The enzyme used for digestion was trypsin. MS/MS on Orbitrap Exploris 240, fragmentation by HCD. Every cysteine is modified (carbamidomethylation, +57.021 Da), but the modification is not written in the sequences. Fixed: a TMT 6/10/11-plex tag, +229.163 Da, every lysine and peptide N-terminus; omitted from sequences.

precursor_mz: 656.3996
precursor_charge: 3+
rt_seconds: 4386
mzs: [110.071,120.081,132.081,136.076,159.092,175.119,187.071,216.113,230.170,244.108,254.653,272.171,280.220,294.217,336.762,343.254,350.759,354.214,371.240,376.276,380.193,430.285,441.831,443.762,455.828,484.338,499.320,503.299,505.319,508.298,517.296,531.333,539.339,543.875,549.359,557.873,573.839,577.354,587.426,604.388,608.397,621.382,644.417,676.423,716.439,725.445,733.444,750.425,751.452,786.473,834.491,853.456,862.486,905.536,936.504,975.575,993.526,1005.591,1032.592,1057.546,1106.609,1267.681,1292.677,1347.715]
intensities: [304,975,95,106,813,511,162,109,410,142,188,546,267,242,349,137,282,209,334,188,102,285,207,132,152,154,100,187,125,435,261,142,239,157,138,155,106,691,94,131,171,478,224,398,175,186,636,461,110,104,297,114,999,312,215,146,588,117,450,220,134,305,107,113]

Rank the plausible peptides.
KLPLGFTFSFPVR
Probability correct: 99%

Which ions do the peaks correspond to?
120.081: imm F | 175.119: y1+ | 230.170: cleaved tag | 294.217: b1++ | 350.759: b2++ | 354.214: y3-NH3+ | 371.240: y3+ | 455.828: b4++ | 484.338: b5++ | 549.359: b6-NH3++ | 557.873: b6++ | 587.426: b1+ | 608.397: b7++ | 716.439: b9-H2O++ | 725.445: b9++ | 853.456: y7+ | 1057.546: y9+ | 1267.681: y11+
Probable second peptide in the scan: LSFVGELGWELHVPR [z=3] - 272.171: y2+ | 430.285: b2+ | 508.298: y4+ | 577.354: b3+ | 621.382: y5+ | 676.423: b4+ | 733.444: b5+ | 750.425: y6+ | 862.486: b6+ | 936.504: y7+ | 975.575: b7+ | 993.526: y8+ | 1032.592: b8+ | 1106.609: y9+ | 1292.677: y11+ | 1347.715: b10+